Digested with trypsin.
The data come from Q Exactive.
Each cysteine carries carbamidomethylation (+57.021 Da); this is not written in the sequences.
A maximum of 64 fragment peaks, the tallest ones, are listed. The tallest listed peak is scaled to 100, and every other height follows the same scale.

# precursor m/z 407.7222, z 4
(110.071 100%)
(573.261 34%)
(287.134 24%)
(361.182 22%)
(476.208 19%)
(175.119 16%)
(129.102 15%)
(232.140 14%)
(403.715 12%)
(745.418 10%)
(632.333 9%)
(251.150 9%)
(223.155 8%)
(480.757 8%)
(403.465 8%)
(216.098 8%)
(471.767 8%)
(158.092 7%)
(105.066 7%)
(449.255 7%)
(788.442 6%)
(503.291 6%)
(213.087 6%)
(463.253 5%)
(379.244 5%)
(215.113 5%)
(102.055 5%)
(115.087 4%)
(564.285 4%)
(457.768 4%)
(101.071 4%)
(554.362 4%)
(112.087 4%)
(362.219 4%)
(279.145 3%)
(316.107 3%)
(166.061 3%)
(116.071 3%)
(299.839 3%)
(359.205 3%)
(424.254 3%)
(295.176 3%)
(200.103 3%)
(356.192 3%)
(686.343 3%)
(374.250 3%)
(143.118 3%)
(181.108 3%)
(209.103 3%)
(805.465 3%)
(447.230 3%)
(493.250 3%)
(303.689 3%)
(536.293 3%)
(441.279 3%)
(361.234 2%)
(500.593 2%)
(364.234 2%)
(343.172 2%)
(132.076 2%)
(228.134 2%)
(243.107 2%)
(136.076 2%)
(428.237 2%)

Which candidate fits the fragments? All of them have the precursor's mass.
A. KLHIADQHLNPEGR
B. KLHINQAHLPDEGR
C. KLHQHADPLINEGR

Candidate B. Compare the matched b and y ions: 5 for A, 12 for B and 5 for C.

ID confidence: 0.99
Assignments: imm. H (110.07), y5 (573.26), y5++ (287.13), y3 (361.18), y4 (476.21), y1 (175.12), y2 (232.14), p-NH3++++ isotope (403.72), int. LH (251.15), int. LH-CO (223.16), p-NH3++++ (403.47), b8++ (471.77), y1-NH3 (158.09), b7-NH3 (788.44), int. PD (213.09), b8-NH3++ (463.25), b3 (379.24), y2-NH3 (215.11), imm. E (102.06), imm. Q (101.07), imm. R-NH3 (112.09), b3-NH3 (362.22), b6-NH3++ (359.21), b5-NH3++ (295.18), int. QA (200.10), int. INQ (356.19), y6 (686.34), int. AH-CO (181.11), int. AH (209.10), b7 (805.47), int. HINQ (493.25), b5++ (303.69), b3-H2O (361.23), y13+++ (500.59), int. LHI (364.23), y3-H2O (343.17), int. IN (228.13), int. NQ (243.11)
Probably co-isolated: LKAQLLSQLEEAKR [z=4] - y3 (374.25), b4 (441.28), y4 (503.29), b5 (554.36), y5 (632.33), y6 (745.42)